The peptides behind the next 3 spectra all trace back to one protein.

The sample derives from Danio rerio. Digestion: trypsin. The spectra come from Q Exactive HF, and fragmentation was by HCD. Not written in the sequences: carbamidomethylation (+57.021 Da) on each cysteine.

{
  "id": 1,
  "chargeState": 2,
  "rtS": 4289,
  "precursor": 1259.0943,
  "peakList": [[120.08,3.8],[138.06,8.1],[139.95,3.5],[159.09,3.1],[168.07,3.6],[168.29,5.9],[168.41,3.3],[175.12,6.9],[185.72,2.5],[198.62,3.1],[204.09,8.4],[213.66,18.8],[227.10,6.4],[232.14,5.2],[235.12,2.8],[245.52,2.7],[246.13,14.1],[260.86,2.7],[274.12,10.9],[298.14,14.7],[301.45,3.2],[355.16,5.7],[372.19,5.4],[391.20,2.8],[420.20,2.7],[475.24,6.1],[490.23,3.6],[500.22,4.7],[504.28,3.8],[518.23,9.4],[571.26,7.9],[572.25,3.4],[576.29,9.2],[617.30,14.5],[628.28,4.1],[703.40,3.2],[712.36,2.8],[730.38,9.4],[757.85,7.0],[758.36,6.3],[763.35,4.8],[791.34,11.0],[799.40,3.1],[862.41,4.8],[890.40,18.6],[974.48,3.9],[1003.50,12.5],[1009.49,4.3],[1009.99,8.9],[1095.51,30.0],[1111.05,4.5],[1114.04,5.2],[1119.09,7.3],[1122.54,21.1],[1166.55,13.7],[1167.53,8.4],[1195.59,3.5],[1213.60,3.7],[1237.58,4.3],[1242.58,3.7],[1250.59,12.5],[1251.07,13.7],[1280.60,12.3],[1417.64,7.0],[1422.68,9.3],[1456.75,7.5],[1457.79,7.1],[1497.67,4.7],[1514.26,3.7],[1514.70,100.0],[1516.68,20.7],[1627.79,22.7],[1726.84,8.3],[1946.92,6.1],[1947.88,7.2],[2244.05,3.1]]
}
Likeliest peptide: CLPEAGYVLPHNAPCYVTGWGR (prob. 99%)
Annotation: 175.12 y1, 232.14 y2, 475.24 y4, 576.29 y5, 1095.51 y9, 1166.55 y10, 1280.60 y11, 1417.64 y12, 1514.70 y13, 757.85 y13++, 1627.79 y14, 1726.84 y15, 1946.92 y17, 1009.49 y18++, 2244.05 y20, 1122.54 y20++, 274.12 b2, 500.22 b4, 571.26 b5, 628.28 b6, 791.34 b7, 890.40 b8, 1003.50 b9, 1237.58 b11, 1422.68 b13, 1497.67 y13-NH3, 1114.04 y20-NH3++, 246.13 a2, 763.35 a7, 862.41 a8, 1250.59 prec-NH3++, 227.10 int(PE), 235.12 int(PH), 298.14 int(PEA), 355.16 int(PEAG), 420.20 int(PHNA), 518.23 int(PEAGY), 617.30 int(PEAGYV), 159.09 imm W, 1009.99 y18++ isotope

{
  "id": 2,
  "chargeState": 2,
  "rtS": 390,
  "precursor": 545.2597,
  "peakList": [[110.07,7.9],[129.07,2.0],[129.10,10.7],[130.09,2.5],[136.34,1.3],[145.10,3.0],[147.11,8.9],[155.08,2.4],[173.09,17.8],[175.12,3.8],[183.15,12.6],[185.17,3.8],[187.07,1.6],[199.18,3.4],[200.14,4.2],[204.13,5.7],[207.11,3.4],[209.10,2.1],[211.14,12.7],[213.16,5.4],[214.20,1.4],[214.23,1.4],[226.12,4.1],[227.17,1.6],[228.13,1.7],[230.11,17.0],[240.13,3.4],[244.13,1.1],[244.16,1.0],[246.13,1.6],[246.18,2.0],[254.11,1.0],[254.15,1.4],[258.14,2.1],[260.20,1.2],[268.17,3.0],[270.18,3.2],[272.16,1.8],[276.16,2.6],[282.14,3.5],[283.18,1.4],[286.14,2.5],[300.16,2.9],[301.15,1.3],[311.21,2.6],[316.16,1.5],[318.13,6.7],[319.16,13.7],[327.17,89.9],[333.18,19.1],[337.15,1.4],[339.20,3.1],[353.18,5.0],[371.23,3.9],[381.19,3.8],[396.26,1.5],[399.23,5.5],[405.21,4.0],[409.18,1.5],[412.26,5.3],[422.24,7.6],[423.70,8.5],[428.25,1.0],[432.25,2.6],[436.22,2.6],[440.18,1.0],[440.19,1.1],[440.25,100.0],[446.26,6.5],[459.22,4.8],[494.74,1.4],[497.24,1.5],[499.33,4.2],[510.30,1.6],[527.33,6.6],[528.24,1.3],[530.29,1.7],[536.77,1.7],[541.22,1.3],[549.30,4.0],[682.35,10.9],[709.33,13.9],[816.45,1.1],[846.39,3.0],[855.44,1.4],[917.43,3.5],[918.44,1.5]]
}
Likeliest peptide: TAAHCISSSR (prob. 99%)
Annotation: 175.12 y1, 436.22 y4, 549.30 y5, 709.33 y6, 846.39 y7, 423.70 y7++, 917.43 y8, 459.22 y8++, 494.74 y9++, 173.09 b2, 244.13 b3, 381.19 b4, 541.22 b5, 155.08 b2-H2O, 226.12 b3-H2O, 145.10 a2, 110.07 imm H

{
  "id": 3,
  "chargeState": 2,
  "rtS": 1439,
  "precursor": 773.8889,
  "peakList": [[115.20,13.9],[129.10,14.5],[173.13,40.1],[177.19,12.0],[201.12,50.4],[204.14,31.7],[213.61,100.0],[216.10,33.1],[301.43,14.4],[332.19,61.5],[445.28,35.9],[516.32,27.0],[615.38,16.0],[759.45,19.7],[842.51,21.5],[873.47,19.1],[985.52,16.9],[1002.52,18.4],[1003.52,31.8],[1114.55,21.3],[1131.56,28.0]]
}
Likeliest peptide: SLSQEENGSVAIGAGK (prob. 99%)
Annotation: 204.14 y2, 332.19 y4, 445.28 y5, 516.32 y6, 615.38 y7, 759.45 y9, 873.47 y10, 1002.52 y11, 1131.56 y12, 201.12 b2, 129.10 y1-H2O, 1114.55 y12-NH3, 173.13 a2, 216.10 int(SQ)

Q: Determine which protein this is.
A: pancreatic elastase II (ela2l, Q7SZ51).

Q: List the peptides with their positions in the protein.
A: TAAHCISSSR (70-79), SLSQEENGSVAIGAGK (89-104), CLPEAGYVLPHNAPCYVTGWGR (139-160).

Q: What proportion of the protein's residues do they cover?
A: Covered: 48 of 267 residues = 18%.